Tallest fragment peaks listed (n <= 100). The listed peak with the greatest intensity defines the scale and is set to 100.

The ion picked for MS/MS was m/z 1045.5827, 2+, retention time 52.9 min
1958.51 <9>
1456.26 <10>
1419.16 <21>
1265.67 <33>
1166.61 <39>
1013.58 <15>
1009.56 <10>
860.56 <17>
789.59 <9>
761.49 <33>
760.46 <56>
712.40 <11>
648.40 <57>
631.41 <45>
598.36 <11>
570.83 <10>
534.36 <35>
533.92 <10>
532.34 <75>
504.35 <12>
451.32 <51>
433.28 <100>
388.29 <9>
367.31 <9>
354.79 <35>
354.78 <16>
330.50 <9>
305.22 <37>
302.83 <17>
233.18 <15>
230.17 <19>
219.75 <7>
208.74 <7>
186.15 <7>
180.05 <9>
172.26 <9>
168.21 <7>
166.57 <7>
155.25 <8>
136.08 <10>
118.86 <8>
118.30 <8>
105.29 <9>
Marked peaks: [(451.32, "y1"), (598.36, "y2"), (712.40, "y3"), (433.28, "b1"), (532.34, "b2"), (631.41, "b3"), (760.46, "b4"), (1166.61, "b8"), (1265.67, "b9"), (534.36, "y2-CH4SO"), (648.40, "y3-CH4SO"), (761.49, "y4-CH4SO"), (860.56, "y5-CH4SO"), (504.35, "a2"), (1013.58, "prec-CH4SO²⁺"), (136.08, "imm(Y)"), (305.22, "tag ion")]
Plausible peptides:
1. (tmtpro)-QVVEGGYEVLNM(ox)K(tmtpro) (confidence 0.99)
Modified residues: a TMTpro tag on the N-terminus, oxidation on M12 and a TMTpro tag on K13
Molecular formula: C80[13C]14H154N18[15N]4O28S
Error: +6.4 ppm
Organism: Mus musculus
Precursor neutral mass: 2089.151 Da
Order not fixed by the main ion series: G5-E8

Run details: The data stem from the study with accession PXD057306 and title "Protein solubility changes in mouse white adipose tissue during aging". The sample under study is from Mus musculus. Proteins were subjected to digestion with trypsin. Fragment spectra were generated by HCD and measured on Q Exactive HF.